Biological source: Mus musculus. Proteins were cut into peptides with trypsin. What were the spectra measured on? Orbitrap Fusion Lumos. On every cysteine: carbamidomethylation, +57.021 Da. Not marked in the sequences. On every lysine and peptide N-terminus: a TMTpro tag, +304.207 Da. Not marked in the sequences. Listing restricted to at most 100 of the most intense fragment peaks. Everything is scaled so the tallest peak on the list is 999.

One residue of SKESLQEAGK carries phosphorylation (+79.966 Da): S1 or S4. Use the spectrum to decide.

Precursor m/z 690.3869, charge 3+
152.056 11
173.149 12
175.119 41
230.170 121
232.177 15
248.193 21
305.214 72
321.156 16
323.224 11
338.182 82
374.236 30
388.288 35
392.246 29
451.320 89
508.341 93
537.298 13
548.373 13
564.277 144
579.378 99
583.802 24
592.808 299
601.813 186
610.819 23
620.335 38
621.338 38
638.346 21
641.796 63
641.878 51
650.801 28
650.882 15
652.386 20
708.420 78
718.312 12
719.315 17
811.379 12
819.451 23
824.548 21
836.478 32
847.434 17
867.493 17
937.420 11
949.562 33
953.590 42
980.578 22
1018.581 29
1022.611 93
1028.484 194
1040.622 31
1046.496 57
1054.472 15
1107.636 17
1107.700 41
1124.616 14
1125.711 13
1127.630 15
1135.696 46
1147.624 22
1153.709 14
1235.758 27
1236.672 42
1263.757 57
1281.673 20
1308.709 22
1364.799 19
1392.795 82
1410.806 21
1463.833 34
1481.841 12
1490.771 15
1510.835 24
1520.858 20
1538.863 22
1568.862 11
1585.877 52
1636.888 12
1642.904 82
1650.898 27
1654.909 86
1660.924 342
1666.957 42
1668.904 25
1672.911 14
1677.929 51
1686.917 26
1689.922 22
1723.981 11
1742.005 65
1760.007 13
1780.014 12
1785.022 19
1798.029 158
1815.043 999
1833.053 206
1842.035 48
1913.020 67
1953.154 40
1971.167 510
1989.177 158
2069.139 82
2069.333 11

The modification is placed on S4, which gives SKES[+79.9663]LQEAGK. What is seen for b1 at 392.246, b2 at 824.548 and b3 at 953.590 fits S4 and does not fit S1.

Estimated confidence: 99%
Identified fragments:
ion	m/z
y1	451.32
y2	508.34
y3	579.38
y4	708.42
y5	836.48
y6	949.56
b1	392.25
b2	824.55
b3	953.59
b7	1490.77
y5-NH3	819.45
y7-H3PO4	1018.58
y8-H3PO4	1147.62
b4-H3PO4	1022.61
b5-H3PO4	1135.70
b6-H3PO4	1263.76
b7-H3PO4	1392.80
b8-H3PO4	1463.83
b9-H3PO4	1520.86
precursor	2069.14
whole tag	305.21